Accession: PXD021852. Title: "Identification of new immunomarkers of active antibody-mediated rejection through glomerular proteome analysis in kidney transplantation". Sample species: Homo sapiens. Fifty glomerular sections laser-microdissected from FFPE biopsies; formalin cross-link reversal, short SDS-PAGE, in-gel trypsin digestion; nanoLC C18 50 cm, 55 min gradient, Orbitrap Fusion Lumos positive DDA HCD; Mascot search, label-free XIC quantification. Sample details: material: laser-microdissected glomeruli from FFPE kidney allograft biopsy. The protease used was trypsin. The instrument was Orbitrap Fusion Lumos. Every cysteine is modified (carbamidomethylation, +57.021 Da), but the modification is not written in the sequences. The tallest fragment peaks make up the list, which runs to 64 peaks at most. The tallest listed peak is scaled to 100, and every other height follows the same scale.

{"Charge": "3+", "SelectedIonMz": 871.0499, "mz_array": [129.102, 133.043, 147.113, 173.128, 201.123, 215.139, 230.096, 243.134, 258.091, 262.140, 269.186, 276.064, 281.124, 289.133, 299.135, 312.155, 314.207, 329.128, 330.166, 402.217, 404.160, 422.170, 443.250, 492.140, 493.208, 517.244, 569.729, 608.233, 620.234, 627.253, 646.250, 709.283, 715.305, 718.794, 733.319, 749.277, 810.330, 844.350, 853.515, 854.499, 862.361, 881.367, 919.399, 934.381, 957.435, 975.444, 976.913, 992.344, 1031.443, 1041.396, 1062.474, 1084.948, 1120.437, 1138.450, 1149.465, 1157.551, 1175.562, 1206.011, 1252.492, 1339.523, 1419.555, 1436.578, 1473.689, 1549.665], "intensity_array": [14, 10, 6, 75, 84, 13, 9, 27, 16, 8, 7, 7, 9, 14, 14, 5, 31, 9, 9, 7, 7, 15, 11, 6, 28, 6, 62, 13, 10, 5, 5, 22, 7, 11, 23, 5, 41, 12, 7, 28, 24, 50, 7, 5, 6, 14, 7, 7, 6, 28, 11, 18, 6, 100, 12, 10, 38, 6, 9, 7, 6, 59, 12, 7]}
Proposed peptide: SLLESEDCKLPSNPCATTN(deam)ACDK (99%)
Formula: C104H171N29O43S3
Monoisotopic mass: 2610.1248 Da
Backbone bonds with an ion: 20 of 22
Species: Homo sapiens
Neutral mass: 2610.128 Da
Peak assignments: y1-H2O = 129.102, C(cam) immonium = 133.043, y1 = 147.113, a2 = 173.128, b2 = 201.123, internal LE-CO = 215.139, internal PC-CO = 230.096, internal LE = 243.134, internal PC = 258.091, y2 = 262.140, internal DC = 276.064, internal PSN-H2O = 281.124, internal CK = 289.133, internal PSN = 299.135, internal LES-H2O = 312.155, b3 = 314.207, internal PCA = 329.128, internal LES = 330.166, internal CKL = 402.217, y3-H2O = 404.160, y3 = 422.170, b4 = 443.250, internal SEDC = 492.140, y4 = 493.208, internal DCKL = 517.244, y10 2+ = 569.729, y5 = 608.233, internal PSNPCA = 627.253, internal PCATTN(deam) = 646.250, y6 = 709.283, y13 2+ = 718.794, y7 = 810.330, y8 = 881.367, y16 2+ = 919.399, b8 = 934.381, y17 2+ = 976.913, y9 = 1041.396, b9 = 1062.474, y19 2+ = 1084.948, y10-H2O = 1120.437, y10 = 1138.450, y20 2+ = 1149.465, b10-H2O = 1157.551, b10 = 1175.562, y21 2+ = 1206.011, y11 = 1252.492, y12 = 1339.523, y13-NH3 = 1419.555, y13 = 1436.578, b13 = 1473.689, y14 = 1549.665